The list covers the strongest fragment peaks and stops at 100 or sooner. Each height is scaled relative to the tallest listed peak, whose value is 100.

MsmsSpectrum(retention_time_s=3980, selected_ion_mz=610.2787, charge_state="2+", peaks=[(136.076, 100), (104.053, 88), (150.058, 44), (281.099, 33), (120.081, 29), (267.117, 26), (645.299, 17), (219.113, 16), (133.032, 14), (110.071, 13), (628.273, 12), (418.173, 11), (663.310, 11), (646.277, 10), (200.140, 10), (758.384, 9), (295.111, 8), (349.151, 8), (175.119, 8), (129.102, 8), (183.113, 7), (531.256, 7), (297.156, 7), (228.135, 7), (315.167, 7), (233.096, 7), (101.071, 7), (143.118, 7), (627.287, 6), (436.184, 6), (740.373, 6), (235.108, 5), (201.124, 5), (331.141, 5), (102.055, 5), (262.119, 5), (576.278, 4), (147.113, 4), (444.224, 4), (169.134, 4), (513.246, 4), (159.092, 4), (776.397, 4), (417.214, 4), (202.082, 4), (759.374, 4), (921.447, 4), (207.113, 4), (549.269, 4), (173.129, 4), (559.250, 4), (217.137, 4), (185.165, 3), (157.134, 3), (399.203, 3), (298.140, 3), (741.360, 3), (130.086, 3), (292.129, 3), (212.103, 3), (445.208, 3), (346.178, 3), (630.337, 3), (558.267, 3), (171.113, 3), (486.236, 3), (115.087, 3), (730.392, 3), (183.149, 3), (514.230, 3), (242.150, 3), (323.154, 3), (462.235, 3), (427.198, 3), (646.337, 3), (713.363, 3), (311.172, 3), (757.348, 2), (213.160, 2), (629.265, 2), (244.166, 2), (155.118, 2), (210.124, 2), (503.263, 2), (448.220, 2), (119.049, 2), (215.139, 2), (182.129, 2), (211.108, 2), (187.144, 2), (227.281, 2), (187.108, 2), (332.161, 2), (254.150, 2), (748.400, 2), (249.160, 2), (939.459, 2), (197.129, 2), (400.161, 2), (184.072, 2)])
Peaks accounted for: 101.07 a1, 104.05 Imm-M, 120.08 Imm-F, 136.08 Imm-Y, 150.06 y1, 173.13 SI-CO internal, 183.11 SI-H2O internal, 184.07 NS-H2O internal, 187.11 VS internal, 200.14 a2, 201.12 SI internal, 202.08 NS internal, 207.11 SF-CO internal, 210.12 b2-H2O, 211.11 b2-NH3, 228.14 b2, 235.11 SF internal, 262.12 FN internal, 267.12 YM-CO internal, 281.10 y2, 295.11 YM internal, 297.16 b3-H2O, 298.14 b3-NH3, 315.17 b3, 331.14 SFN-H2O internal, 349.15 SFN internal, 436.18 SFNS internal, 444.22 b4-H2O, 445.21 b4-NH3, 448.22 VSFN internal, 462.24 b4, 558.27 b5-H2O, 559.25 b5-NH3, 576.28 b5, 645.30 b6-H2O, 663.31 b6, 748.40 a7, 758.38 b7-H2O, 759.37 b7-NH3, 776.40 b7, 921.45 b8-H2O, 939.46 b8
Ranking: {"QVSFNSIYMM": 0.99}
Modifications: none
Formula: C54H82N12O16S2
Theoretical neutral mass: 1218.5413 Da
Mass error: +1.3 ppm
Explained intensity: 67%
Bonds covered: 8 of 9
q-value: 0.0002
Precursor neutral mass: 1218.543 Da

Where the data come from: The proteins underwent trypsin digestion. Fragmentation used: HCD.